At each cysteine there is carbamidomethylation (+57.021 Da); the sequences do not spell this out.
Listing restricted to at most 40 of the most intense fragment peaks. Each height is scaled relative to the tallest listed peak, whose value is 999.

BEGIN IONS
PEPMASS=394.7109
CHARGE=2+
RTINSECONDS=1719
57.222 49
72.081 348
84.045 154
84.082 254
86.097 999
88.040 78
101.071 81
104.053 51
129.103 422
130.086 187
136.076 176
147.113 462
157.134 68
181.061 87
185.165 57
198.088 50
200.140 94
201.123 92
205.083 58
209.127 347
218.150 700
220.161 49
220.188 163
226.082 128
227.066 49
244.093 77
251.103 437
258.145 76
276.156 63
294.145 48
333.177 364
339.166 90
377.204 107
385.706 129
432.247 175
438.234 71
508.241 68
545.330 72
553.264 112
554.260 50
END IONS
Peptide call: QDLVDAK 0.99
PTMs: none | Monoisotopic mass: 787.4076 Da | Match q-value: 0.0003 | Protein: Mitochondrial transcription factor A, isoform B (TFAM, Q86BR8) | Position in protein: 162-168 | Residues the ladder does not order: Q1-D2
Labelled peaks:
m/z 72.081: imm V
m/z 84.045: imm Q-NH3
m/z 84.082: imm K-NH3
m/z 86.097: imm L/I
m/z 88.040: imm D
m/z 101.071: a1
m/z 129.103: y1-H2O
m/z 130.086: y1-NH3
m/z 147.113: y1
m/z 200.140: y2-H2O
m/z 201.123: y2-NH3
m/z 218.150: y2
m/z 226.082: b2-H2O
m/z 227.066: b2-NH3
m/z 244.093: b2
m/z 333.177: y3
m/z 339.166: b3-H2O
m/z 385.706: p-H2O(2+)
m/z 432.247: y4
m/z 438.234: b4-H2O
m/z 545.330: y5
m/z 553.264: b5-H2O

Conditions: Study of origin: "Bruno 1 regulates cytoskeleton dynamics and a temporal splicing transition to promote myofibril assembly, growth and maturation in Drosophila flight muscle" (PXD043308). The sample comes from Drosophila melanogaster. Experimental condition: material: flight muscle. The peptides come from proteins digested with trypsin. Mass spectrometer: Q Exactive HF. Fragmentation method: HCD.